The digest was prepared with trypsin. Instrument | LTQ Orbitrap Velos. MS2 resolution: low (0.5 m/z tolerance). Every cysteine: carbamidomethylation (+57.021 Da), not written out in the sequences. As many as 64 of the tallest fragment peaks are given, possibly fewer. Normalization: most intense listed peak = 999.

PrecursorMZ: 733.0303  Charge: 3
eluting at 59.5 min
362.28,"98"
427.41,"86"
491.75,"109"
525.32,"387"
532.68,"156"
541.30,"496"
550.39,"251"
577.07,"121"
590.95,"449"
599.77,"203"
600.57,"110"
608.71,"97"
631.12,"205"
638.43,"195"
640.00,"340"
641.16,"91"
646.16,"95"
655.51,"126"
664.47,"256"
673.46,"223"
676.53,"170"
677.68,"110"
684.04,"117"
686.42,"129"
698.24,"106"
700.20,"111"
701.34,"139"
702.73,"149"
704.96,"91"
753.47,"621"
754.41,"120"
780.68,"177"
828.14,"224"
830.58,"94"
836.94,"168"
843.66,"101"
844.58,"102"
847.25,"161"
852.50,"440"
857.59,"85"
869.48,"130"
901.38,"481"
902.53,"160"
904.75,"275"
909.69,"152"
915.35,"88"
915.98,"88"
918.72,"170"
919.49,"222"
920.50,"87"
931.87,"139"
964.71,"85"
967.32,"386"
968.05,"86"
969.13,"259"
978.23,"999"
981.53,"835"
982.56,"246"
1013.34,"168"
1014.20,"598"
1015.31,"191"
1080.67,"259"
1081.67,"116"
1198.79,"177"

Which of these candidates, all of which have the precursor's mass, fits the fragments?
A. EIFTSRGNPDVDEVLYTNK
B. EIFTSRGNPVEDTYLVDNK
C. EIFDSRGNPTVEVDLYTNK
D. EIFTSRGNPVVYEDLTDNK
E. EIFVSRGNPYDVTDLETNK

The answer is C. The b and y ions that match come to 12 for A, 6 for B, 19 for C, 5 for D and 9 for E.

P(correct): 0.99
Peak identities: 362.28 is y3 | 525.32 is y4 | 638.43 is y5 | 640.00 is y11(2+) | 664.47 is b12-18(2+) | 673.46 is b12(2+) | 753.47 is y6 | 754.41 is y6 iso1 | 780.68 is b14(2+) | 828.14 is b15-18(2+) | 836.94 is b15(2+) | 847.25 is y15(2+) | 852.50 is y7 | 901.38 is b8-18 | 902.53 is b8-18 iso1 | 904.75 is y16(2+) | 909.69 is b16-18(2+) | 918.72 is b16(2+) | 919.49 is b8 | 920.50 is b8 iso1 | 969.13 is b17(2+) or y17-18(2+) | 978.23 is y17(2+) | 981.53 is y8 | 982.56 is y8 iso1 | 1080.67 is y9 | 1081.67 is y9 iso1